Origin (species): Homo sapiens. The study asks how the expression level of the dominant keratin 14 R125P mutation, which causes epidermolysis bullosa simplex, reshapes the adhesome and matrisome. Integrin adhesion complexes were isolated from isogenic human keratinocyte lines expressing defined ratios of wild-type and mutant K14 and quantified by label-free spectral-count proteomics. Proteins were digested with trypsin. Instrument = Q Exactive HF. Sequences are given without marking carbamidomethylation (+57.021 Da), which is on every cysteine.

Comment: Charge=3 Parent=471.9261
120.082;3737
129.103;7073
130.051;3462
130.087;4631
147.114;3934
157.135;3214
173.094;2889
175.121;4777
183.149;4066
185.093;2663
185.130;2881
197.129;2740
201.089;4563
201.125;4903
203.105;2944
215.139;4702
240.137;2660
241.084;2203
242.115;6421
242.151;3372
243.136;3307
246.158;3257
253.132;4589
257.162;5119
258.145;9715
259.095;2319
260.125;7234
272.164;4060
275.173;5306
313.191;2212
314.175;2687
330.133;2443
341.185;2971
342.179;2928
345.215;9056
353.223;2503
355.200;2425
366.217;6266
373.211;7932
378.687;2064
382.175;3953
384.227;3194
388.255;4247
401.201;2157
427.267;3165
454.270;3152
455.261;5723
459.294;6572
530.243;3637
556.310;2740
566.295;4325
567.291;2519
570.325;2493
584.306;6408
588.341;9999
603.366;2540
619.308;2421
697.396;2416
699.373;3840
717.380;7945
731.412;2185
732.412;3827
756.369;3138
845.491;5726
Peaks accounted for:
- y1-H2O+, 129.103
- y1-NH3+, 130.087
- y1+, 147.114
- b2-H2O+, 253.132
- y2-H2O+, 257.162
- y2-NH3+, 258.145
- y2+, 275.173
- internal-ALQ, 313.191
- internal-LAE, 314.175
- internal-EEA, 330.133
- b3-H2O+, 366.217
- b3+, 384.227
- y3+, 388.255
- a4+, 427.267
- b4+, 455.261
- y4+, 459.294
- a5+, 556.310
- b5-H2O+, 566.295
- y5-H2O+, 570.325
- b5+, 584.306
- y5+, 588.341
- b6+, 697.396
- y6-H2O+, 699.373
- y6+, 717.380
Interpretation: (+27.99)-NKLAELEEALQK
ID confidence: 0.90
Competing matches: n/a
Chemical formula: C61H104N16O22
Monoisotopic mass: 1412.7511 Da
Bond coverage: 9 of 11
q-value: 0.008
Protein: Keratin, type II cytoskeletal 5 (KRT5, P13647)
Organism: Homo sapiens